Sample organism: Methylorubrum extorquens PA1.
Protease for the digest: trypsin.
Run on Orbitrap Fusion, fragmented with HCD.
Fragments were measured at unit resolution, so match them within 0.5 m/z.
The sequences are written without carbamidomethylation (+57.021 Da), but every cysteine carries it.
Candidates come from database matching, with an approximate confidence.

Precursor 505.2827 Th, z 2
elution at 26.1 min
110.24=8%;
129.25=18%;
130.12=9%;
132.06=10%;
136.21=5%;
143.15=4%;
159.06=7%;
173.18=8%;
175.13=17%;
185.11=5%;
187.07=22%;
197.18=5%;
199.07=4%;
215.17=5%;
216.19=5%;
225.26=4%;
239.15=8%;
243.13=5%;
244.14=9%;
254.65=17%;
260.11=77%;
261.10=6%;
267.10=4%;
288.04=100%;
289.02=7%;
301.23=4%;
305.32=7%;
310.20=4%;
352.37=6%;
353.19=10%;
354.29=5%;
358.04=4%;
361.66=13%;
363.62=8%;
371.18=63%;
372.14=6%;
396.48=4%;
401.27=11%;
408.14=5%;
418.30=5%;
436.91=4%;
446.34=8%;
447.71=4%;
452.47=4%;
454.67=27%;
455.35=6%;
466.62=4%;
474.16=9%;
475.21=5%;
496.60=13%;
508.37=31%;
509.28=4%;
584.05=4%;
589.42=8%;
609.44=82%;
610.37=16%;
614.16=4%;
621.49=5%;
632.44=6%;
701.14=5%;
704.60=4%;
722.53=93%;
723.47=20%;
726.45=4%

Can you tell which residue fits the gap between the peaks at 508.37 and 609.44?
Peak-to-peak difference 101.07; matches threonine (T), residue mass 101.05.

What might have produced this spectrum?
1. TWITHPVR 99%

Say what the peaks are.
175.13 → y1
371.18 → y3
508.37 → y4
254.65 → y4(2+)
609.44 → y5
722.53 → y6
361.66 → y6(2+)
454.67 → y7(2+)
288.04 → b2
401.27 → b3
621.49 → b5-H2O
260.11 → a2
496.60 → prec-H2O(2+)
110.24 → imm(H)
159.06 → imm(W)
372.14 → y3 13C
509.28 → y4 13C
610.37 → y5 13C
723.47 → y6 13C

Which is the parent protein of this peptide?
Isobutyryl-CoA dehydrogenase (ibd2, Q8RM51), residues 327 to 334; it is shared, with other genes numbering 2.

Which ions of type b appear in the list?
b2 and b3.

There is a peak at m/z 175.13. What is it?
The signal at m/z 175.13 corresponds to y1, namely the last residue (R), charge 1+.

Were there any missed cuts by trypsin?
None were missed.